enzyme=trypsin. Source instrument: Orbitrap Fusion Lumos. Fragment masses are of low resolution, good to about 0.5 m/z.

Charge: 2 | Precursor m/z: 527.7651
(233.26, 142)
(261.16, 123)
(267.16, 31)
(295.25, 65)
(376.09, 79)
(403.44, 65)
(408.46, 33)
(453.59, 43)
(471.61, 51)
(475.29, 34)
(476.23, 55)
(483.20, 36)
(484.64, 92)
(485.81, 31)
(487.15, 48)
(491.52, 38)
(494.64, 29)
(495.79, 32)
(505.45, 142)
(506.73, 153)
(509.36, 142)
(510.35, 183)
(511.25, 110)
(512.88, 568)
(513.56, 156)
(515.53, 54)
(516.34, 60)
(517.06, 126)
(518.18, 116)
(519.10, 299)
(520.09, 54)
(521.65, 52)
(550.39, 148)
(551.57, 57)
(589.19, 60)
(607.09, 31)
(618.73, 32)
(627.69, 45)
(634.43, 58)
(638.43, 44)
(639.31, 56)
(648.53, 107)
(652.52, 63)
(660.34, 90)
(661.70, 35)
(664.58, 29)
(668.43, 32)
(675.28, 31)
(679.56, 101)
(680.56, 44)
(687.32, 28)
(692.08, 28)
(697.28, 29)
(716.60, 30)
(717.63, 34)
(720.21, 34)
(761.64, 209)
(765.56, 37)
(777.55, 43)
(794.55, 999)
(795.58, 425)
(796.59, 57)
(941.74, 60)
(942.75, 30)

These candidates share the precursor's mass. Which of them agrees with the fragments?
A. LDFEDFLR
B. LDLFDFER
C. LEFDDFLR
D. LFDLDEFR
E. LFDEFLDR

Choice E (LFDEFLDR).

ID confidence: very high
Assigned peaks: {"y3": 403.44, "y4": 550.39, "y5": 679.56, "y6": 794.55, "b4": 505.45, "b5": 652.52, "b6": 765.56, "y6-NH3": 777.55, "b5-H2O": 634.43, "a2": 233.26, "precursor-H2O++": 519.10, "y4 M+1": 551.57, "y5 M+1": 680.56, "y6 M+1": 795.58}